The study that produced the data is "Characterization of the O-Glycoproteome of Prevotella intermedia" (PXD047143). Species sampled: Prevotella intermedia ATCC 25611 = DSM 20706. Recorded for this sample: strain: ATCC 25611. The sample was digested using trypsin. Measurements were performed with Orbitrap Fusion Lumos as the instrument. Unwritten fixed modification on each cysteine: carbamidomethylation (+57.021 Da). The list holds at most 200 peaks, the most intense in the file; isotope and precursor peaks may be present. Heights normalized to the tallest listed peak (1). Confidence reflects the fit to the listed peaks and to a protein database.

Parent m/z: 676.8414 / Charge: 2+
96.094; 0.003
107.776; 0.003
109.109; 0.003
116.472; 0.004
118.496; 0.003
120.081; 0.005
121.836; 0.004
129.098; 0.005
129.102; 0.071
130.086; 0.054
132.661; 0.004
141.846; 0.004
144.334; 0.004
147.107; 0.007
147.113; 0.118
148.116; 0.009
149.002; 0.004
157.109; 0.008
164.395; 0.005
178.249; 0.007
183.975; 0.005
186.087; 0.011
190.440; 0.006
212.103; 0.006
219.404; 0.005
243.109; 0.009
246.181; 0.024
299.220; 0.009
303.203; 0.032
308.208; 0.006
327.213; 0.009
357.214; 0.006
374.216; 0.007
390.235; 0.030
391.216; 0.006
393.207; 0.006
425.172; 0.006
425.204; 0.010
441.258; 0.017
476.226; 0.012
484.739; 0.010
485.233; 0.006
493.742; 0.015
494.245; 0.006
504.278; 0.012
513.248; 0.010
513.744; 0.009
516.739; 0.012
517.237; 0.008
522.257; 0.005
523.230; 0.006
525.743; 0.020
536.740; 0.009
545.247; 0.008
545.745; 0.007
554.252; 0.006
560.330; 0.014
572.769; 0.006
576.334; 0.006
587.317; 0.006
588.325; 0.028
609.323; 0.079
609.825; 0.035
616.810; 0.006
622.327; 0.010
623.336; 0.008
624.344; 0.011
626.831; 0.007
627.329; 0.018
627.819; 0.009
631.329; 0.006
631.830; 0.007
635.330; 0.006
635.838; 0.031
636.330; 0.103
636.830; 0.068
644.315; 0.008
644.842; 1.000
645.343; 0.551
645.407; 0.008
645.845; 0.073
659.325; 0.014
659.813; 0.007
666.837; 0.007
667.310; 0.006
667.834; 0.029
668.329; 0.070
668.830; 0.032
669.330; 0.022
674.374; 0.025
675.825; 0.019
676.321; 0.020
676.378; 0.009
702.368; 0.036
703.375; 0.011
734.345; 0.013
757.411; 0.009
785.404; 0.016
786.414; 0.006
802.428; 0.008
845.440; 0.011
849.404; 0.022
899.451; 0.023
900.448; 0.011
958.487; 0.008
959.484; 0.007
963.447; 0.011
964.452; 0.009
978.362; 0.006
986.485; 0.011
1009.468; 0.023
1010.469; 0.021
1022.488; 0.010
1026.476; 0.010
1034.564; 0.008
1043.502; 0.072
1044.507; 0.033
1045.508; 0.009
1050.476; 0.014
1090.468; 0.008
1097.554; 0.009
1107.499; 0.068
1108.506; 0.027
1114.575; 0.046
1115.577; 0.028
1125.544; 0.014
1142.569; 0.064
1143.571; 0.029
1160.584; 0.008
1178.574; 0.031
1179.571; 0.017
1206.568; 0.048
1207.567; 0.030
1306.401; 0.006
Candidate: RGINFNM[Oxidation]NSGVK (99%)
Chemical formula: C56H93N19O18S
Theoretical neutral mass: 1351.6667 Da
Bonds covered: 9 of 11
Peak annotations: imm. F = 120.081, y1-H2O = 129.102, y1-NH3 = 130.086, y1 = 147.113, y1 iso1 = 148.116, y2 = 246.181, a3 = 299.220, y3 = 303.203, b3 = 327.213, y4 = 390.235, b7++ = 425.204, b4 = 441.258, y5 = 504.278, b9-H2O++ = 516.739, b9-H2O++ iso1 = 517.237, b9++ = 525.743, b10-H2O++ = 545.247, b10-H2O++ iso1 = 545.745, b10++ = 554.252, a5 = 560.330, y6-CH4SO = 587.317, b5 = 588.325, p-CH4SO++ = 644.842, p-CH4SO++ iso1 = 645.343, p-CH4SO++ iso2 = 645.845, p-H2O++ = 667.834, p-NH3++ = 668.329, p-NH3++ iso1 = 668.830, p-NH3++ iso2 = 669.330, a6 = 674.374, b6 = 702.368, b6 iso1 = 703.375, b7-CH4SO = 785.404, b7-CH4SO iso1 = 786.414, b7 = 849.404, b8-CH4SO = 899.451, b8-CH4SO iso1 = 900.448, b8 = 963.447, b8 iso1 = 964.452, b9-CH4SO = 986.485, a9 = 1022.488, y9 = 1026.476, b10-CH4SO = 1043.502, b10-CH4SO iso1 = 1044.507, b10-CH4SO iso2 = 1045.508, b9 = 1050.476, b10-NH3 = 1090.468, b10 = 1107.499, b10 iso1 = 1108.506, b11-CH4SO = 1142.569, b11-CH4SO iso1 = 1143.571, a11 = 1178.574, a11 iso1 = 1179.571, b11 = 1206.568, b11 iso1 = 1207.567